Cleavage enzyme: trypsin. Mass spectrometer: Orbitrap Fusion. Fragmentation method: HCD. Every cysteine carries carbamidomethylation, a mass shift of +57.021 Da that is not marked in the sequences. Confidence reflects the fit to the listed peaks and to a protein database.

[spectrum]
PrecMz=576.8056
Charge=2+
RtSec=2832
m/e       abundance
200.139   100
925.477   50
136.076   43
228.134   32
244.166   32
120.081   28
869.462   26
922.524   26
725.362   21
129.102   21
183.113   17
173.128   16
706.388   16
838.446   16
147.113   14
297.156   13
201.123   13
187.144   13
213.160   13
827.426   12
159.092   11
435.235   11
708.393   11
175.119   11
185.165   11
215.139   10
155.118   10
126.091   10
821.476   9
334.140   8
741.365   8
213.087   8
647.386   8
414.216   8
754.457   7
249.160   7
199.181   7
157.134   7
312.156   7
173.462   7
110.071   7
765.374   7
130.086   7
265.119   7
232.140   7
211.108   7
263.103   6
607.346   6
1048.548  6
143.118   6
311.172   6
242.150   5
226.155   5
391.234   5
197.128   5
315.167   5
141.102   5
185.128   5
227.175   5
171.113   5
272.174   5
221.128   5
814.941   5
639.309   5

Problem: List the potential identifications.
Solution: NISLGYNFPK [high, 99%]

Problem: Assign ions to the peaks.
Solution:
y1: 147.113
y2: 244.166
y3: 391.234
y6: 725.362
y7: 838.446
y8: 925.477
b2: 228.134
b3: 315.167
y1-H2O: 129.102
y1-NH3: 130.086
y2-H2O: 226.155
b2-NH3: 211.108
b3-H2O: 297.156
a2: 200.139
internal-LG-CO: 143.118
internal-LG: 171.113
internal-IS-CO: 173.128
internal-IS-H2O: 183.113
internal-IS: 201.123
imm. F: 120.081
imm. Y: 136.076